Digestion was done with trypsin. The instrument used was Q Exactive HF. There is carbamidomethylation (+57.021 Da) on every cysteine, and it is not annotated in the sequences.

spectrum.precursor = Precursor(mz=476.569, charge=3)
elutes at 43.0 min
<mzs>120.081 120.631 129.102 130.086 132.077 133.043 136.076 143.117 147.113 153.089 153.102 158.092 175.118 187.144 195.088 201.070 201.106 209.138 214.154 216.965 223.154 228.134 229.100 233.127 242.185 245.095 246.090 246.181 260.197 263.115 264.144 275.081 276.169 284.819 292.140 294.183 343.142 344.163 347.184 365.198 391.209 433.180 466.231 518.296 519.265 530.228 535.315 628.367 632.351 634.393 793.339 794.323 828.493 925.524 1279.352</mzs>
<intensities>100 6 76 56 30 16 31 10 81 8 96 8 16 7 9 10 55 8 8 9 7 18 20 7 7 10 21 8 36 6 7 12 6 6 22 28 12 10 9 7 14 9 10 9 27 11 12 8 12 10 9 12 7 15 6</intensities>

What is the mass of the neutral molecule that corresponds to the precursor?
The neutral mass is 1426.685 Da, from (m/z − 1.00728) × 3.

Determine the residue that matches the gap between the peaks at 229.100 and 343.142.
The residue mass of asparagine (N) is 114.043, which matches the gap of 114.042.

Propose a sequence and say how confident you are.
PMNCPGHVQIFK
Reliability: 99%
Also possible: nothing close

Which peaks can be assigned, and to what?
- 120.081: Imm-F
- 147.113: y1
- 129.102: y1-H2O
- 130.086: y1-NH3
- 201.106: a2
- 294.183: y2
- 519.265: internal-PGHVQ
- 292.140: internal-PGH
- 229.100: b2
- 133.043: Imm-C(cam)
- 925.524: y8
- 391.209: internal-PGHV
- 343.142: b3
- 632.351: internal-PGHVQI
- 634.393: y5
- 518.296: y4-NH3
- 276.169: y2-H2O

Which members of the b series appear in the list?
b2 and b3.

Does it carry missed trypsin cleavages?
None were missed.

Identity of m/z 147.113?
The ion observed at m/z 147.113 is y1. It represents the last residue (K), charge 1+.